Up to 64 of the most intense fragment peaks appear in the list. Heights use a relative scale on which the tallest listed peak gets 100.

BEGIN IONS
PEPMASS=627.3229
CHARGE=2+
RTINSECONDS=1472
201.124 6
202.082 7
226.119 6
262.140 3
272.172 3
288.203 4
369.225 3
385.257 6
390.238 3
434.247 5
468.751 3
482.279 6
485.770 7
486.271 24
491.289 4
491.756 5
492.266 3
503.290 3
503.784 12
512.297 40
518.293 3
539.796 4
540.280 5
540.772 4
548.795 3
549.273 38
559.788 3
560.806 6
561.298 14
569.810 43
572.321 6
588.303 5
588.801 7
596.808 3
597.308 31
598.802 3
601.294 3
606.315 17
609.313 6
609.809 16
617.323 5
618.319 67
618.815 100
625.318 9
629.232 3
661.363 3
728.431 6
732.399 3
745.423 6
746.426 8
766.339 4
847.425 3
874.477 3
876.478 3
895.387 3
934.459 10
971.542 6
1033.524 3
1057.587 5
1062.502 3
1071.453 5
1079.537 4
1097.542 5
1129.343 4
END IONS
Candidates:
- DDYYRRPLR	fairly high
Molecular formula: C55H84N18O16; Calculated monoisotopic mass: 1252.6313 Da; Precursor error: -0.0 ppm; Bond coverage: 5 of 8; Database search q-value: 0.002; Organism: Homo sapiens; Measured neutral mass: 1252.631 Da; Stretches of unproven order: Y3-R6
Peak identities: 288.203 y2+, 385.257 y3+, 503.784 y7-NH3++, 512.297 y7++, 560.806 y8-H2O++, 561.298 y8-NH3++, 569.810 y8++, 618.319 prec-H2O++, 618.815 prec-NH3++, 1062.502 b8-NH3+, 1079.537 b8+

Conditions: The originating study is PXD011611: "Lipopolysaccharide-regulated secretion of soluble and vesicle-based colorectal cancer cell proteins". The biological material was derived from Homo sapiens. Recorded for this sample: health: colorectal cancer. Digestion of the proteins employed trypsin. Instrument: Q Exactive, HCD.